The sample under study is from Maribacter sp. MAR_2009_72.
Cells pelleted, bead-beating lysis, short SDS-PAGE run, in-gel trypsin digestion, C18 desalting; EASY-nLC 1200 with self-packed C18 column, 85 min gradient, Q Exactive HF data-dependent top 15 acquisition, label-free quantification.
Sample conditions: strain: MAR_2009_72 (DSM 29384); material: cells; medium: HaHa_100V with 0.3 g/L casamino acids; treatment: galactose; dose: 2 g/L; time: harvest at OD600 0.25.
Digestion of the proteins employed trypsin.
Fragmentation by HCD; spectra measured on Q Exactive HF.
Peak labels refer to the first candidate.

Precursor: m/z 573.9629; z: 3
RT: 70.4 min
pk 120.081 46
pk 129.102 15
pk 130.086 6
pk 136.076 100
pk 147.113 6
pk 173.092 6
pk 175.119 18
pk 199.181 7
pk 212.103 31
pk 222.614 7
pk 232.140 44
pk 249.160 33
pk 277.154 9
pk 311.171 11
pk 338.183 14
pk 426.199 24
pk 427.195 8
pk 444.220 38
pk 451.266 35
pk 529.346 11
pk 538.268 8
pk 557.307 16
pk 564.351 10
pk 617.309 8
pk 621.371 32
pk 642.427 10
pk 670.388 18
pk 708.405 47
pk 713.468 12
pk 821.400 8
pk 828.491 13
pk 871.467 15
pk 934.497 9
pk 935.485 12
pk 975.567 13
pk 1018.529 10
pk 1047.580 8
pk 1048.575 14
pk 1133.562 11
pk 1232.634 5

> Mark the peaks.
175.12 y1, 338.18 y2, 451.27 y3, 564.35 y4, 621.37 y5, 708.41 y6, 871.47 y7, 1018.53 y8, 1133.56 y9, 1232.63 y10, 277.15 b2, 249.16 a2, 212.10 internal-PN, 311.17 internal-PNV, 426.20 internal-PNVD, 120.08 immonium F, 136.08 immonium Y

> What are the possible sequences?
LYPNVDFYSGIIYR
Probability: 99%
Another precursor seems to contribute: VDLSKYDILILPDGR, charge 3, m/z 572.99; its peaks: 232.14 y2, 444.22 y4, 557.31 y5, 670.39 y6, 821.40 b7